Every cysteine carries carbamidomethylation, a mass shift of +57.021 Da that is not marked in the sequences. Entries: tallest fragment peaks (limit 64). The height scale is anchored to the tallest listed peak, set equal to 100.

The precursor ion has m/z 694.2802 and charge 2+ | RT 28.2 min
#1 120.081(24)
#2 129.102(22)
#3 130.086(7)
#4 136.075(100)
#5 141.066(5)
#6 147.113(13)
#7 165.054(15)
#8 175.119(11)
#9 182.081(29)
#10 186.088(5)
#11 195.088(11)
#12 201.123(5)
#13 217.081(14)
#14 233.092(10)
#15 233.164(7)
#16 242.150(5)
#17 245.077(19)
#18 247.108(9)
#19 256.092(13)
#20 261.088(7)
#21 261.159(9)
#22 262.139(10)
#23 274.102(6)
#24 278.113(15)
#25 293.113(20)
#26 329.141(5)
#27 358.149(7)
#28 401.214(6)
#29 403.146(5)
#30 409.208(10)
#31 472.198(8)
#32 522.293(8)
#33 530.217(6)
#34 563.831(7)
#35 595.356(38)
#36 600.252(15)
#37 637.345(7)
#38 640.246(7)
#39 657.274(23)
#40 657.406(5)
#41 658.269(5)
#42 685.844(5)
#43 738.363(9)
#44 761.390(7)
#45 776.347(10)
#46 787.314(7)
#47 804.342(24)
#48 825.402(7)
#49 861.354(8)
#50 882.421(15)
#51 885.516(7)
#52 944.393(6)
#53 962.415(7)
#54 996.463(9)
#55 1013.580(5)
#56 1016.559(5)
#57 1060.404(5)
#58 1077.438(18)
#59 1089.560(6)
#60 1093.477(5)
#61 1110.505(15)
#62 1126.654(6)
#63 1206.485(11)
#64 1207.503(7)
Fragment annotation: 182.081: y1 +Y, 195.088: b2 +HG, 358.149: b3 +Y, 472.198: b4 +N, 600.252: b5 +Q, 657.274: b6 +G, 329.141: b6(2+), 804.342: b7 +F, 962.415: b9 +GT, 1077.438: b10 +D, 1206.485: b11 +E, 293.113: y2-H2O, 640.246: b6-NH3, 787.314: b7-NH3, 944.393: b9-H2O, 1060.404: b10-NH3, 530.217: b10-H2O(2+), 776.347: a7, 186.088: int(QG), 217.081: int(TD), 245.077: int(DE), 256.092: int(GTD-H2O), 274.102: int(GTD), 278.113: int(YN), 403.146: int(GTDE), 120.081: imm(F), 136.075: imm(Y)
Peptide call: HGYNQGFGTDEY [almost certain, 99%]
Precursor error: -1.3 ppm
Bond coverage: 9 of 11
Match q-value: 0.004
Neutral mass: 1386.546 Da
Termini: one end was not made by the enzyme

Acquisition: Protease for the digest: trypsin. Setup: Q Exactive HF, HCD.